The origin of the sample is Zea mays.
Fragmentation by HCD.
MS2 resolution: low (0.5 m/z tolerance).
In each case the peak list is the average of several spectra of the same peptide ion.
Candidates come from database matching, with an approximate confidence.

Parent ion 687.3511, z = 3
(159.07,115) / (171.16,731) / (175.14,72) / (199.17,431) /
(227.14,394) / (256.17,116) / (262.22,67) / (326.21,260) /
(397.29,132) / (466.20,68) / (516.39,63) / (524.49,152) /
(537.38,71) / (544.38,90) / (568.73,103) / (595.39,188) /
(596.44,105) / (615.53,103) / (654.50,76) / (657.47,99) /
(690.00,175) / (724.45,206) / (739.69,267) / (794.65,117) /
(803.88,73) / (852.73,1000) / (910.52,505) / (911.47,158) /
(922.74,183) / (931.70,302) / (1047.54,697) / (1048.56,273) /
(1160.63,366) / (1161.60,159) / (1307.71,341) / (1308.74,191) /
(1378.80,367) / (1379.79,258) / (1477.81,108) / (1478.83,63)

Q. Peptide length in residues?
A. It contains 17 residues.

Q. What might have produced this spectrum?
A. VVGTPEVAFLHWEWFSR
Match probability: 99%

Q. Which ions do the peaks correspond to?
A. 852.73: y13²⁺, 171.16: a2, 1047.54: y7, 910.52: y6, 199.17: b2, 1378.80: y10, 1160.63: y8, 1307.71: y9, 931.70: y15²⁺, 1048.56: y7 iso1, 739.69: y11²⁺, 1379.79: y10 iso1, 724.45: y5, 1308.74: y9 iso1, 595.39: y4, 922.74: y15-H2O²⁺, 690.00: y10²⁺, 1161.60: y8 iso1, 911.47: y6 iso1, 524.49: y7²⁺, 256.17: b3, 159.07: W immonium, 1477.81: y11, 568.73: y13³⁺, 803.88: y12²⁺, 175.14: y1, 262.22: y2, 1478.83: y11 iso1

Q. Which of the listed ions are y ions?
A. y1, y2, y4, y5, y6, y7, y8, y9, y10, y11, y12, y13 and y15.

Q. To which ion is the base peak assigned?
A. The annotation at m/z 852.73 is y13²⁺, which stands for the last 13 residues (PEVAFLHWEWFSR), charge 2+.

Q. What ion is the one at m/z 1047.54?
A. The identity of the m/z 1047.54 peak is y7: the last 7 residues (HWEWFSR), charge 1+.